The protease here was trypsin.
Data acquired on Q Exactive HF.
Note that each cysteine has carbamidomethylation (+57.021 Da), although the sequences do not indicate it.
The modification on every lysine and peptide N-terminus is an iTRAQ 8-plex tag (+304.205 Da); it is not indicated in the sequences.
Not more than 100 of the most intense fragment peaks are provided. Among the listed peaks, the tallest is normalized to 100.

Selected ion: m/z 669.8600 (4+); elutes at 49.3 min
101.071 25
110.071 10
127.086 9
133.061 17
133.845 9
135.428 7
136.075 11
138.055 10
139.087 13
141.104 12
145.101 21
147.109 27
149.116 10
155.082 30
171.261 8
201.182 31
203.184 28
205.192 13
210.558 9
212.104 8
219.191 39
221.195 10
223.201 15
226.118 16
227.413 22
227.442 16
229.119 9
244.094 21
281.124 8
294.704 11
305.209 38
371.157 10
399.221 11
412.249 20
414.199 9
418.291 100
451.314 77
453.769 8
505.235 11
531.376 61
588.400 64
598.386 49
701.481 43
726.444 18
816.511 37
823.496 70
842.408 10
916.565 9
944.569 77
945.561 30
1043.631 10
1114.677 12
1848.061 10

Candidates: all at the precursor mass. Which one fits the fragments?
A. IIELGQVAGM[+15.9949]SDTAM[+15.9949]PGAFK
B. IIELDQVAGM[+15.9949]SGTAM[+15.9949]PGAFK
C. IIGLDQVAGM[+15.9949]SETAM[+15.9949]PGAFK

C fits best. Matching b and y ions: 7 for A, 7 for B and 13 for C.

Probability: 0.99
Annotation: imm Q 101.071, internal PG-28 127.086, internal PG 155.082, internal PGA 226.118, internal LD 229.119, internal DQ 244.094, cleaved tag 305.209, internal IGLD 399.221, y5^2+ 412.249, internal GLDQ 414.199, b1 418.291, y1 451.314, b2 531.376, b3 588.400, y2 598.386, b4 701.481, y4 726.444, b5 816.511, y5 823.496, b6 944.569, b7 1043.631, b8 1114.677